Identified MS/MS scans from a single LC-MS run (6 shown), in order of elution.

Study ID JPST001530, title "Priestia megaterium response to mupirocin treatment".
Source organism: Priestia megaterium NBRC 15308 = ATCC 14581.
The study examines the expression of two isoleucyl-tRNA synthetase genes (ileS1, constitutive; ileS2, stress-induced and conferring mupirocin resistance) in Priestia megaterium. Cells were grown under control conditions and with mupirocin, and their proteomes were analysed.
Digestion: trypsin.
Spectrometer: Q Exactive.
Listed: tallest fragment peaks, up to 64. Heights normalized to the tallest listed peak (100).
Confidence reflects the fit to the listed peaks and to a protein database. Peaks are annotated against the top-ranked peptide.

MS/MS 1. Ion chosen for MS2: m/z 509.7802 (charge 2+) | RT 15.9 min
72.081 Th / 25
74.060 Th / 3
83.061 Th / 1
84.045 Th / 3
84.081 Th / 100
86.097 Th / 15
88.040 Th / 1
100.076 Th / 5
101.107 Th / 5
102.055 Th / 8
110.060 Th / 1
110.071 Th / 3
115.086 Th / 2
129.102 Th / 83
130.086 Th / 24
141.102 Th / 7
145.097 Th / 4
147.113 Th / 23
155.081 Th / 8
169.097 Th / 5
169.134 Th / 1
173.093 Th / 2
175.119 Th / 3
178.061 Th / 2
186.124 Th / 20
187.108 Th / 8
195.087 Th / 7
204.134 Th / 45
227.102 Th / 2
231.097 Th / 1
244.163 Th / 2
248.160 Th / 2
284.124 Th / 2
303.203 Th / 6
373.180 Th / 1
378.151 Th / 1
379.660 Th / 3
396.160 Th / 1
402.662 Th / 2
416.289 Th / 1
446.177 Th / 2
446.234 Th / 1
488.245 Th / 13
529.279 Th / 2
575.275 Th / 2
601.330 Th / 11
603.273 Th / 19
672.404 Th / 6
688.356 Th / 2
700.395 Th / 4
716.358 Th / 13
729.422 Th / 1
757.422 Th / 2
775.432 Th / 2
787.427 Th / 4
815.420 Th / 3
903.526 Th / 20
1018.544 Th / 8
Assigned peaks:
84.08,imm. K-17
129.10,y1-18
204.13,y2
72.08,imm. V
130.09,y1-17
147.11,y1
186.12,y2-18
903.53,y8
603.27,b5
86.10,imm. L/I
716.36,b6
488.25,int(TRTE)
102.06,imm. E
187.11,y2-17
303.20,y3
101.11,imm. K
787.43,a7
84.05,imm. E-18
815.42,b7
74.06,imm. T
575.28,a5
373.18,b3
88.04,a1
416.29,y4
Proposed peptide: DTRTEIVGK, probability 99%

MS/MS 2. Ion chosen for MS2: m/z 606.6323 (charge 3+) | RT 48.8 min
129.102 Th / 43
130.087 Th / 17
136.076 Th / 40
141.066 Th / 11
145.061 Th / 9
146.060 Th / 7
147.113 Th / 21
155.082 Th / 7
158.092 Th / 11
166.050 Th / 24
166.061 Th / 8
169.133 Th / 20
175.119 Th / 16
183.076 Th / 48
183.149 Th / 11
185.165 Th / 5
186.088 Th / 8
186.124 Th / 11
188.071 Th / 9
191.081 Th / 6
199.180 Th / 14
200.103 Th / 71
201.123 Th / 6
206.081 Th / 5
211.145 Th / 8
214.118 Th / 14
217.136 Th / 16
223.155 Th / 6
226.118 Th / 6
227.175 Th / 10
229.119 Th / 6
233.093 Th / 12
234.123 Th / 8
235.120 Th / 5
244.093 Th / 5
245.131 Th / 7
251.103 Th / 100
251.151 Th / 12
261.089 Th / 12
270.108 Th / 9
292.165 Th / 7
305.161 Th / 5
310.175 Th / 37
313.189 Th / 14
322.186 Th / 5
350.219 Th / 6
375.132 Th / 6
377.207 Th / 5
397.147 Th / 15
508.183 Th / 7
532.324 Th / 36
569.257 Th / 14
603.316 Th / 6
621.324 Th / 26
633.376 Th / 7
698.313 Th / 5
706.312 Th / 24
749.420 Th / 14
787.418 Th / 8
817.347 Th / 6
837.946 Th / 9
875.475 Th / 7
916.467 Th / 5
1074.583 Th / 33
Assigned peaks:
200.10,b2
183.08,b2-17
129.10,y1-18
136.08,imm. Y
310.18,y2
706.31,y6
147.11,y1
130.09,y1-17
397.15,int(HGSD)
569.26,y5
313.19,b3
292.17,y2-18
375.13,int(MEN)
817.35,y7-17
Proposed peptide: AQILMENALQHGSDYK, probability 90%

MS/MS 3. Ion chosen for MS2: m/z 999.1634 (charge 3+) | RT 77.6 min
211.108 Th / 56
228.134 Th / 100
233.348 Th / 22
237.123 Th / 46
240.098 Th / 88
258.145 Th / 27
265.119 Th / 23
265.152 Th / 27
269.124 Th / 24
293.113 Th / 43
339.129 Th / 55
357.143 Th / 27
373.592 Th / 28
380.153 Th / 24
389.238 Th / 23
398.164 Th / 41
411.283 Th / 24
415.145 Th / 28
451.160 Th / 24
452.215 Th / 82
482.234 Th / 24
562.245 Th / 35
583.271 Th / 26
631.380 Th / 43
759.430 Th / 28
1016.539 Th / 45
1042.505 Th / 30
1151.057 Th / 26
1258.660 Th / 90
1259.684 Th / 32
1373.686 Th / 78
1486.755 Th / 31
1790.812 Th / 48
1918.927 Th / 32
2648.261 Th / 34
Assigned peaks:
228.13,b2
1258.66,y10
1373.69,y11
211.11,b2-17
1016.54,y8
631.38,y5
1918.93,y16
1486.76,y12
759.43,y6
258.15,y2-18
389.24,y3
Proposed peptide: VQQGTSLVTYESDTLDLEQEQNKLEK, probability 90%

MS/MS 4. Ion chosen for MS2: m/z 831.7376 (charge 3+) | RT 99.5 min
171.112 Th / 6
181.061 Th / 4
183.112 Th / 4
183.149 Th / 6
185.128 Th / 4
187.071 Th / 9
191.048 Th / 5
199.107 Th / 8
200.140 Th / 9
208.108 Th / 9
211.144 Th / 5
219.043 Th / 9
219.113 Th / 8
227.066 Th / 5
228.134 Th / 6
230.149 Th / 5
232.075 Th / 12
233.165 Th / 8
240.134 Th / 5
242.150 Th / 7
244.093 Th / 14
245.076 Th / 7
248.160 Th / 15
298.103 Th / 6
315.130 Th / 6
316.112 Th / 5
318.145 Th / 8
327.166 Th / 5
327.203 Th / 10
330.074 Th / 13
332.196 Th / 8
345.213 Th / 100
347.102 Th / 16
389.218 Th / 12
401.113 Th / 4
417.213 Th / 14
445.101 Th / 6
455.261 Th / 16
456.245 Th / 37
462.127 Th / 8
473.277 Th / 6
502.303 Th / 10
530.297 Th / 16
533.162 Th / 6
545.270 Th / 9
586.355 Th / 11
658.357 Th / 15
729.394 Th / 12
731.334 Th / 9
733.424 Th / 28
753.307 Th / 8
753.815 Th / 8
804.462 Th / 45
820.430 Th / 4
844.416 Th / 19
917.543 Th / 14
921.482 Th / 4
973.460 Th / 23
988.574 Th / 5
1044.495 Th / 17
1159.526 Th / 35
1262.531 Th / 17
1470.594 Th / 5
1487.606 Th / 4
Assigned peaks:
345.21,y3
804.46,y7
456.25,y4-17
1159.53,b11
733.42,y6
973.46,b9
844.42,b8
1262.53,b12
1044.50,b10
455.26,y4-18
530.30,b5
347.10,int(DCQ)
658.36,b6
248.16,y2
244.09,int(QD)
917.54,y8
417.21,int(PYGV)
389.22,int(FIQ)
729.39,b7
232.08,int(CQ)
586.36,y5
327.20,y3-18
502.30,a5
545.27,int(PYGVQ)
187.07,int(AD)
219.04,int(DC)
318.15,int(PYG)
332.20,int(LAF)
219.11,int(AF)
199.11,int(PT)
462.13,int(DCQD)
245.08,int(DE)
242.15,int(IQ)
183.15,a2
171.11,int(PT-28)
315.13,int(QAD)
228.13,y4-18^2
473.28,y4
298.10,int(ADE-18)
230.15,y2-18
327.17,int(QPT)
211.14,b2
316.11,int(ADE)
988.57,y9
227.07,int(DE-18)
191.05,int(DC-28)
1487.61,b14-18
185.13,int(AL)
Proposed peptide: LPYGVQADEADCQDALAFIQPTK, probability 95%

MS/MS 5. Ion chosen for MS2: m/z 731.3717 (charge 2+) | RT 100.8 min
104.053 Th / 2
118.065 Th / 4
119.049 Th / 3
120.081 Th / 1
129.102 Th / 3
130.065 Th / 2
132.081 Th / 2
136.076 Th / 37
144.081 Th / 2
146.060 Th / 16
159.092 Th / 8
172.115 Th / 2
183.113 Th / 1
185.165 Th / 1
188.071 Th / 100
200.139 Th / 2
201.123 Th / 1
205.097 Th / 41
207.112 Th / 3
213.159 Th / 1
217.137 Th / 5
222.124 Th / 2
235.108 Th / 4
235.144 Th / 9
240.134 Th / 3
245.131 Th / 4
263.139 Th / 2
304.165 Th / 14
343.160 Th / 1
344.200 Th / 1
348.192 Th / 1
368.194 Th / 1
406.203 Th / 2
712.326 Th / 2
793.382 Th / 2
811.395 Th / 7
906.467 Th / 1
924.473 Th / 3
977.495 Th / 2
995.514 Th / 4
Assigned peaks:
205.10,y1
136.08,imm. Y
304.17,y2
235.14,int(YV-28)
159.09,imm. W
811.40,b8
995.51,b10
235.11,int(AY)
240.13,b2
207.11,int(AY-28)
924.47,b9
712.33,b7
406.20,b8^2
263.14,int(YV)
793.38,b8-18
222.12,b2-18
368.19,b3
343.16,int(GGEV)
348.19,int(LAY)
185.17,int(VL-28)
213.16,int(VL)
906.47,b9-18
Proposed peptide: (-17.03)-QKQTGGEVLAYVW, probability 99%

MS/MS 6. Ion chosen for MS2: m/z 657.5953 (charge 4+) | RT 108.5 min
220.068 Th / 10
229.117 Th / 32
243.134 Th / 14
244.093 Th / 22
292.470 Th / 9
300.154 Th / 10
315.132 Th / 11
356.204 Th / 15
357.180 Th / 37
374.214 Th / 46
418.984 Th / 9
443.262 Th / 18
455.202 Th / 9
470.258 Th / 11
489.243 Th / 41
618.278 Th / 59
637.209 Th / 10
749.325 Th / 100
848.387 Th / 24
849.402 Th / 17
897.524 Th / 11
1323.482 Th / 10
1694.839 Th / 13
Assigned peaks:
749.33,y6
618.28,y5
374.21,y3
489.24,y4
357.18,b3
229.12,b2
848.39,y7
244.09,int(DQ)
356.20,y3-18
243.13,int(LE)
470.26,b4
300.15,int(LEG)
Proposed peptide: LDQILEGKLDEIIDALVMEDQAR, probability 90%